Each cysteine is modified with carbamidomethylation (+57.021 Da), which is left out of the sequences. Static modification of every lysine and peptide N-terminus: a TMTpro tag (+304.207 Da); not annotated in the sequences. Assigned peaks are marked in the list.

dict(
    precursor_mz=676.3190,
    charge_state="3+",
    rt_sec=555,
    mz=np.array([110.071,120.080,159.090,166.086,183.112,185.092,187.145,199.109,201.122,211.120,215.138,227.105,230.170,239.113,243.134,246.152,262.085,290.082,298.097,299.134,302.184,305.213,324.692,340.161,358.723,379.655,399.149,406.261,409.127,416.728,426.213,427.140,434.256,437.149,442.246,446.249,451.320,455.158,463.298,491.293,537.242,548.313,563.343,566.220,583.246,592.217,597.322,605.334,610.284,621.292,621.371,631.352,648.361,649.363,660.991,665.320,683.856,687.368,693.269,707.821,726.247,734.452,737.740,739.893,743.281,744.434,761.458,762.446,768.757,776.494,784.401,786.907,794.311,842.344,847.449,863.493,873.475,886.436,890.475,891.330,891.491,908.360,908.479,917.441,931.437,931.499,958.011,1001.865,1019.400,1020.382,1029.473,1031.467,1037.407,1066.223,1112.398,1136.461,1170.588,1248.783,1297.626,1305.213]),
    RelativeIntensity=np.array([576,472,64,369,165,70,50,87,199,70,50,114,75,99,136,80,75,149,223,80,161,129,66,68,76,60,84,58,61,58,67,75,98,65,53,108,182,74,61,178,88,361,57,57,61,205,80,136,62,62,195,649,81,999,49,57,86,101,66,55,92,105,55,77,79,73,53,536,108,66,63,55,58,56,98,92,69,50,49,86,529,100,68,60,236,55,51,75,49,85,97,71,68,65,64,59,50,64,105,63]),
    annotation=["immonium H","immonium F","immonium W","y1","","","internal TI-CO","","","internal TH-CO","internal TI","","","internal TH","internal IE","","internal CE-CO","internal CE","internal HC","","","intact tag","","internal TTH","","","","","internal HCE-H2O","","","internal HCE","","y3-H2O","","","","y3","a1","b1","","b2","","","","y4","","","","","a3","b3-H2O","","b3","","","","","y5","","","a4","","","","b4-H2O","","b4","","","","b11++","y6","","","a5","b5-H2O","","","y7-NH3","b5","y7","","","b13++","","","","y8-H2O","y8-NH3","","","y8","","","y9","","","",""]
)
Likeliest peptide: WGTIEVENTTHCEF
ID confidence: secure
Close rivals: n/a
Calculated mass: 2025.9427 Da
Source protein: Septin-9 (SEPTIN9, Q9UHD8)
Location: 520-533
Termini: one end was not made by the enzyme

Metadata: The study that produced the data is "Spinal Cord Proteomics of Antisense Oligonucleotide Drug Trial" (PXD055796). The sample material stems from Homo sapiens. Sample conditions: run type: fraction series; material: spinal cord tissue; extract: high-pH reversed-phase peptide fraction; fraction: 56. The digesting enzyme was trypsin. Instrument = Orbitrap Astral; fragmentation = HCD.